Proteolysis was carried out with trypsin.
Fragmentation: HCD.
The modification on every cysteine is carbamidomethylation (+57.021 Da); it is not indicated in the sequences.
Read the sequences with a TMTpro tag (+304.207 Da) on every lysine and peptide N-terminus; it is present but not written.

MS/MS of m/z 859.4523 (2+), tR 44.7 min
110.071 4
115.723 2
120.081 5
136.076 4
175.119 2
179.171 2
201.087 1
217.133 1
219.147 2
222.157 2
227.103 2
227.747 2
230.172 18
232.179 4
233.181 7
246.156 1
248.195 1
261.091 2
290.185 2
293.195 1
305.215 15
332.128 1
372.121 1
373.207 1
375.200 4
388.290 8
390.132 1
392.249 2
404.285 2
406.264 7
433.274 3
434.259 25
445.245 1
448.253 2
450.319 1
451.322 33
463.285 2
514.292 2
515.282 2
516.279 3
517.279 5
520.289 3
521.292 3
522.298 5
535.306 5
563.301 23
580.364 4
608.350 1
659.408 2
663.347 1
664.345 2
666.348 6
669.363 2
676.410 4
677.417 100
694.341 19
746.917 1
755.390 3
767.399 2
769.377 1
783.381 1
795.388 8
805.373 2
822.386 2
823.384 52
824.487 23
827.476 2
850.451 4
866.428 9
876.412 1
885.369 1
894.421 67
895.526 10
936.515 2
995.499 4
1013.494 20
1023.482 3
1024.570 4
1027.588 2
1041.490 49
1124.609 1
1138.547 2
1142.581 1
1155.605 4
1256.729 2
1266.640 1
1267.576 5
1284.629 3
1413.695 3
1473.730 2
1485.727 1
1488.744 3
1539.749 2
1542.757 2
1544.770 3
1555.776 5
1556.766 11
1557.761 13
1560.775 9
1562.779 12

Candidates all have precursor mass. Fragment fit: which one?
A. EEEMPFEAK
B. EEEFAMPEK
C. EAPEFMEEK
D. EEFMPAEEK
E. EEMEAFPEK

Best fit: E

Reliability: very high
Ion assignments:
120.081  immonium F
201.087  EA internal
227.103  PE internal
261.091  EM internal
305.215  cleaved tag
332.128  MEA internal
372.121  EME-H2O internal
390.132  EME internal
406.264  a1
434.259  b1
451.322  y1
535.306  a2
563.301  b2
580.364  y2
659.408  y3-H2O
666.348  a3
677.417  y3
694.341  b3
795.388  a4
805.373  b4-H2O
823.384  b4
824.487  y4
850.451  p-H2O++
866.428  a5
876.412  b5-H2O
894.421  b5
895.526  y5
1013.494  a6
1023.482  b6-H2O
1024.570  y6
1041.490  b6
1138.547  b7
1155.605  y7
1266.640  y8-H2O
1267.576  b8